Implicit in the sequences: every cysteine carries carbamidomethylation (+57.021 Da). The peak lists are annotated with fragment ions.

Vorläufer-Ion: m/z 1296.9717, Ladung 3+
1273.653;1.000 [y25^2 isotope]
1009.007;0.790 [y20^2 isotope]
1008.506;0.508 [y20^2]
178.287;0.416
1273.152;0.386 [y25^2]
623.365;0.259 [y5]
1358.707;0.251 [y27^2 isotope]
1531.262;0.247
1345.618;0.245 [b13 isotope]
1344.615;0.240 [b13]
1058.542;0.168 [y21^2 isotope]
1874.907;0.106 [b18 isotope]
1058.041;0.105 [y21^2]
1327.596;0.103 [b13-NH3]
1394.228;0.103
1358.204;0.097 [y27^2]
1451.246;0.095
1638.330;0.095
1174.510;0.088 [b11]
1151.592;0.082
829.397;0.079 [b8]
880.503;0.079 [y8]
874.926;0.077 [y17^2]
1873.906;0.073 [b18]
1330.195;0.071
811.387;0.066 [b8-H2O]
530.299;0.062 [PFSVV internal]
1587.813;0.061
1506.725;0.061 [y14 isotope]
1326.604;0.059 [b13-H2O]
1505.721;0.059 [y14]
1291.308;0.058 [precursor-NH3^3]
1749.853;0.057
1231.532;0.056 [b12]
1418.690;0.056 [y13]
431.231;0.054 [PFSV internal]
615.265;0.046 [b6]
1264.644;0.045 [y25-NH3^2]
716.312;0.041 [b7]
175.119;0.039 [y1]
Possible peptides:
1. GGEELETLCNAGIPFSVVPGITAASGCSAYSGIPLTHR (90%)
Precursor mass error: +2.8 ppm
Share of listed intensity explained: 81%
Bonds covered: 14 of 37
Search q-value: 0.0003
Taxon: Escherichia coli
Neutral mass: 3887.893 Da
Residues the ladder does not order: G1-E6, C9-A11, P14-V17, P19-I21, T22-A24, G26-Y30, S31-I33, P34-H37

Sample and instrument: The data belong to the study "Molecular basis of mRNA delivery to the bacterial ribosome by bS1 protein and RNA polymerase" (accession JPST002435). Organism: Escherichia coli. Enzyme used for proteolysis: trypsin. Which instrument and fragmentation? Orbitrap Fusion Lumos and HCD.